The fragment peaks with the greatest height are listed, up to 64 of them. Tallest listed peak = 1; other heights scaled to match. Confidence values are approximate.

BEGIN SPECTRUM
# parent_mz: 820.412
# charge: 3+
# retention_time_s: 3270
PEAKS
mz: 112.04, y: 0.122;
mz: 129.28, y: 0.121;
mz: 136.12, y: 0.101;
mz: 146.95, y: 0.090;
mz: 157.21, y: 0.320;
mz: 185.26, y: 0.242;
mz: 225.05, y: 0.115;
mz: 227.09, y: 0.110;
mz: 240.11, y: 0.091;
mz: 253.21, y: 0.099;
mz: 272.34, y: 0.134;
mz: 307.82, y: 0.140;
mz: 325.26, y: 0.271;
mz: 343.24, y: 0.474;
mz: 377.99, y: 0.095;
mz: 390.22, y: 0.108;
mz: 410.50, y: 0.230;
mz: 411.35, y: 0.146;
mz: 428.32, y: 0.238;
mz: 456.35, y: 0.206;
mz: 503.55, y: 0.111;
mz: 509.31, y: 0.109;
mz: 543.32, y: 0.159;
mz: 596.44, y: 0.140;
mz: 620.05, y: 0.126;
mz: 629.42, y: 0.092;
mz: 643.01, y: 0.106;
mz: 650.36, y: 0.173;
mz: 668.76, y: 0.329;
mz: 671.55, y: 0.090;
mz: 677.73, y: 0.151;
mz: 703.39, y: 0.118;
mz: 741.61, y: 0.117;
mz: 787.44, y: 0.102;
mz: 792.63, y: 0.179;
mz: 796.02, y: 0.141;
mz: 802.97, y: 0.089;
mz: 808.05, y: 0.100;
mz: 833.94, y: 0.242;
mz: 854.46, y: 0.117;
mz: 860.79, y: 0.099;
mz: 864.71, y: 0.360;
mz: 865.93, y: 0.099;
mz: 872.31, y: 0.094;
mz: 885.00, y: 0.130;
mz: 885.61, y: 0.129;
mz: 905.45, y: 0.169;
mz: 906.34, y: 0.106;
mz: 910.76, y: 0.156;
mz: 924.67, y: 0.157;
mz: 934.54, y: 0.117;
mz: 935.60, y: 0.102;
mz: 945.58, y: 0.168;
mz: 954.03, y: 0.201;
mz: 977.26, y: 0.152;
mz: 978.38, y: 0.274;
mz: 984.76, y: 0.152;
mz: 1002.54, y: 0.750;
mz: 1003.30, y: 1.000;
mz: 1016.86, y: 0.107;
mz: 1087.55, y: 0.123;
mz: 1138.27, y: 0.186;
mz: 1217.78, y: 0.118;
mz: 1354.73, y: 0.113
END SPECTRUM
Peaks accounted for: {"136.12": "Y immonium", "157.21": "a2 or y1-H2O", "185.26": "b2", "272.34": "y5++", "325.26": "b4-H2O", "343.24": "b4", "428.32": "a5 or y4-H2O", "456.35": "b5", "543.32": "y5", "668.76": "y17+++", "677.73": "y12++", "792.63": "y14++", "872.31": "y15++", "905.45": "y8", "906.34": "y8 iso1", "954.03": "y16++", "1002.54": "y17++", "1087.55": "y19++ or b10-H2O", "1138.27": "y20++", "1217.78": "y11", "1354.73": "y12"}
Best match: AITGLPYC[+57.0215]TQHAQIAYQPAAER
Reliability: near certain, 99%
Chemical formula: C108H167N31O33S; Intensity explained: 41%; Backbone bonds with an ion: 10 of 21; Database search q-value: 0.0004; Species: Methylorubrum extorquens; Measured neutral mass: 2458.214 Da; Residues whose order the peaks leave open: A1-I2, T3-G4, T9-Q10, A12-I14, A15-Q17, P18-R22

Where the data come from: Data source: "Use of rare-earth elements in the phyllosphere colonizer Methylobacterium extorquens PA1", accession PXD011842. The sample was obtained from Methylorubrum extorquens PA1. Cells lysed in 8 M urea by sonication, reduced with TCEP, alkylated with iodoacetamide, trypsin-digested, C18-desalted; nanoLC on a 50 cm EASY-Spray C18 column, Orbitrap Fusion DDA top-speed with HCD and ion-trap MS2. Conditions of this sample: strain: PA1; material: bacterial cells. Proteins were digested with trypsin. The measurements used Orbitrap Fusion as the mass spectrometer and HCD for fragmentation. Fragment masses are of low resolution, good to about 0.5 m/z.